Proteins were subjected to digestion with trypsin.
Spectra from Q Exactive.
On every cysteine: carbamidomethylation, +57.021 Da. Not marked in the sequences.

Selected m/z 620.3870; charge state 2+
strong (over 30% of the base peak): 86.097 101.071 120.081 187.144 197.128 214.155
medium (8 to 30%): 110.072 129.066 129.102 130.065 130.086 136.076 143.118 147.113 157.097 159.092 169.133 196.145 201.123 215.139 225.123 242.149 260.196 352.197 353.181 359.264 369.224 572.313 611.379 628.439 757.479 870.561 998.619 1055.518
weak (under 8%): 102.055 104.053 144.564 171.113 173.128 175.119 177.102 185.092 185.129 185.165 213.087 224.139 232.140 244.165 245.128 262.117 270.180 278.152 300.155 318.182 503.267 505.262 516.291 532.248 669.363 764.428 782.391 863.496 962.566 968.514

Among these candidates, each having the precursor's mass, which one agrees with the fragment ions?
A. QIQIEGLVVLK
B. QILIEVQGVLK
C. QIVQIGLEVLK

A = QIQIEGLVVLK. A count of matched b and y ions gives 8 for A, 5 for B and 5 for C.

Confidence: confident, 99%
Ion assignments: {"86.097": "imm L/I", "101.071": "a1", "102.055": "imm E", "129.102": "y1-H2O", "130.086": "y1-NH3", "143.118": "internal GL-CO", "147.113": "y1", "171.113": "internal GL", "214.155": "a2", "224.139": "b2-H2O", "225.123": "b2-NH3", "242.149": "b2", "260.196": "y2", "270.180": "internal GLV", "300.155": "internal IEG", "352.197": "b3-H2O", "353.181": "b3-NH3", "359.264": "y3", "611.379": "precursor-H2O^2+", "628.439": "y6", "757.479": "y7", "764.428": "b7-H2O", "863.496": "b8-H2O", "870.561": "y8", "962.566": "b9-H2O", "998.619": "y9"}